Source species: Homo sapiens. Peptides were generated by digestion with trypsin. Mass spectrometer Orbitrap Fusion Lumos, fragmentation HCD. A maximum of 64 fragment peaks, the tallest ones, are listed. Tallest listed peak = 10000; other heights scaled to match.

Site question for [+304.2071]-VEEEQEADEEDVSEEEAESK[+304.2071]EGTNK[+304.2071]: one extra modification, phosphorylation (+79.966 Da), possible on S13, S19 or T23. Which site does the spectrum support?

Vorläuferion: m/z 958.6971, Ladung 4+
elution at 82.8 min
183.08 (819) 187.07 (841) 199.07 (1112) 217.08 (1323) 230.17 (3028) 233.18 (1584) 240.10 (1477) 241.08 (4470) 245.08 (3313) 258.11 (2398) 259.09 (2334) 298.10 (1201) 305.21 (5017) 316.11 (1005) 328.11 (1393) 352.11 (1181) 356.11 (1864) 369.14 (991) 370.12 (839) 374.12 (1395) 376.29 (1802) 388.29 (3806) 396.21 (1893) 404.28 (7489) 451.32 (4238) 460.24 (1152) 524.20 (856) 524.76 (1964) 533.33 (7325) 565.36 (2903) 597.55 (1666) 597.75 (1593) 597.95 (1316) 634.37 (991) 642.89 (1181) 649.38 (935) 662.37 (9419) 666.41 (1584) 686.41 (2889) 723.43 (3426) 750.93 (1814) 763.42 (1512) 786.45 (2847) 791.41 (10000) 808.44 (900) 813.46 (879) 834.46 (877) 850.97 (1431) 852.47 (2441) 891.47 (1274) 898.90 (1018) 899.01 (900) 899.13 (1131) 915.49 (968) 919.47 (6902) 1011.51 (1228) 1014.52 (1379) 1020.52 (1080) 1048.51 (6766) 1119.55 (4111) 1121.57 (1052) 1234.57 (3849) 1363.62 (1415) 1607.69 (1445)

With the modification on S13 there is a fit to y7++ at 686.41, y8++ at 750.93 and y9++ at 786.45; with it on S19 there is not. Putting the modification on S13 matches y7++ at 686.41, y4 at 723.43 and y9++ at 786.45; putting it on T23 does not. The modification is assigned to S13: [+304.2071]-VEEEQEADEEDVS[+79.9663]EEEAESK[+304.2071]EGTNK[+304.2071].

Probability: 99%
Fragment ions: [(791.41, "b4"), (662.37, "b3"), (404.28, "b1"), (533.33, "b2"), (919.47, "b5"), (1048.51, "b6"), (305.21, "intact tag"), (241.08, "internal EE-H2O"), (451.32, "y1"), (1119.55, "b7"), (1234.57, "b8"), (723.43, "y4"), (245.08, "internal DE"), (565.36, "y2"), (686.41, "y7++"), (786.45, "y9++"), (852.47, "y5"), (258.11, "internal EQ"), (259.09, "internal EE"), (356.11, "internal DEE-H2O"), (750.93, "y8++"), (376.29, "a1"), (666.41, "y3"), (763.42, "a4"), (240.10, "internal EQ-H2O"), (1607.69, "b11"), (850.97, "y10++"), (1363.62, "b9"), (374.12, "internal DEE"), (1014.52, "y13-H3PO4++"), (217.08, "internal ES"), (891.47, "a5"), (298.10, "internal EAD-H2O"), (642.89, "y6++"), (199.07, "internal ES-H2O"), (1020.52, "a6"), (1121.57, "y15-H3PO4++"), (316.11, "internal EAD"), (634.37, "a3"), (915.49, "y11++"), (649.38, "y3-NH3"), (834.46, "y5-H2O"), (187.07, "internal AD")]